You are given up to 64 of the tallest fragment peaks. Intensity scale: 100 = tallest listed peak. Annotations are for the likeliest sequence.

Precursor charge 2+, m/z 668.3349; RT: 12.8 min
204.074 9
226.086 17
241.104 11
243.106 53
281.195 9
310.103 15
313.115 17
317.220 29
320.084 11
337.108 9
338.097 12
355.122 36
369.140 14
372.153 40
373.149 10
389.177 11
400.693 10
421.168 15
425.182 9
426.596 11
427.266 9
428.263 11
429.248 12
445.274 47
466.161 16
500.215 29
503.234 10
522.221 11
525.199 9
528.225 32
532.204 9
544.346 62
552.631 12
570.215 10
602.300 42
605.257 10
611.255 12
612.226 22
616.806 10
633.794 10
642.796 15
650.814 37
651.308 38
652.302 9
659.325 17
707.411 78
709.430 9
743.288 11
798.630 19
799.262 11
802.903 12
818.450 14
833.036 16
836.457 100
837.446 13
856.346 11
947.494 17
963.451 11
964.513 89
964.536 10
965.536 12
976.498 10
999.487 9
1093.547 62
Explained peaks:
- 226.09: b2-NH3
- 243.11: b2
- 317.22: y3
- 355.12: b3-NH3
- 372.15: b3
- 427.27: y4-H2O
- 445.27: y4
- 500.22: b4
- 544.35: y5
- 602.30: y10-H2O++
- 612.23: b5-NH3
- 659.33: parent-H2O++
- 707.41: y6
- 818.45: y7-H2O
- 836.46: y7
- 947.49: y8-NH3
- 964.51: y8
- 1093.55: y9
Peptide call: NQEQEYVQAVK [firm, 99%]
Calculated monoisotopic mass: 1334.6466 Da
Source protein: Annexin A1 (Anxa1, P10107)

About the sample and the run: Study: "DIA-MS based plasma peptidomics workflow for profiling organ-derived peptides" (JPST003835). Source species: Mus musculus. The sample: material: plasma; extract: endogenous peptide extract. Sample preparation did not include digestion with a protease. Measurements were performed with timsTOF HT as the instrument.